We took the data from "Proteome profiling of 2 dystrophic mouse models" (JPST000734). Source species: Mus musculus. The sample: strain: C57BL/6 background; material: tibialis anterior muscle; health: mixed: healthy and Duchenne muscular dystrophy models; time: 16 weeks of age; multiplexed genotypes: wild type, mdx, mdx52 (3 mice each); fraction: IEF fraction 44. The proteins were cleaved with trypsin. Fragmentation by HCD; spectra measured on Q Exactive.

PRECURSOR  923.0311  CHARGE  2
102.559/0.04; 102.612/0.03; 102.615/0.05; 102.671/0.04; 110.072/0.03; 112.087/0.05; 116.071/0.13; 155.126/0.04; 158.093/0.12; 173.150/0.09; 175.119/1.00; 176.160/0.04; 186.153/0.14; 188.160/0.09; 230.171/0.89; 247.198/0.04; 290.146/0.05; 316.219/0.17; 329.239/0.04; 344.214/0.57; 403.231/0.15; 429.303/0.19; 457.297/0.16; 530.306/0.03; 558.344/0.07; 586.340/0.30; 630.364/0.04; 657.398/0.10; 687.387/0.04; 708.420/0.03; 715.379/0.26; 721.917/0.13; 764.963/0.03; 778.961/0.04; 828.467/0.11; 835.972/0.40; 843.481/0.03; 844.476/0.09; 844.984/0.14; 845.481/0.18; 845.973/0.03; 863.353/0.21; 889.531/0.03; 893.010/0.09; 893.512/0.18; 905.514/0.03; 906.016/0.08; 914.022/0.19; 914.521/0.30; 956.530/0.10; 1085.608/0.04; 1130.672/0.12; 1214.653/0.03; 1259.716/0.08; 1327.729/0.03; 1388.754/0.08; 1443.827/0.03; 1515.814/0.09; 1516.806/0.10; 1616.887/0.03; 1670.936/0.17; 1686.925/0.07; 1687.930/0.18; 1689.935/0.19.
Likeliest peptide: (tmt)-NLEELQK(tmt)EIDR
Reliability: 99%
Formula: C74[13C]8H139N19[15N]2O26
Calculated mass: 1844.0409 Da
Share of listed intensity explained: 68%
Cleavages seen: 10 of 10
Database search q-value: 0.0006
Order not shown by the fragments: none
Fragment assignments:
112.087,immonium R-NH3
158.093,y_1-NH3
175.119,y_1
230.171,cleaved tag
290.146,y_2
316.219,a_1
344.214,b_1
403.231,y_3
429.303,a_2
457.297,b_2
558.344,a_3
586.340,b_3
630.364,y_8²⁺
657.398,b_7²⁺
687.387,a_4
715.379,b_4
721.917,b_8²⁺
828.467,b_5
835.972,b_10²⁺
889.531,y_5
914.022,parent-H2O²⁺
914.521,parent-NH3²⁺
956.530,b_6
1130.672,y_7
1259.716,y_8
1388.754,y_9
1670.936,b_10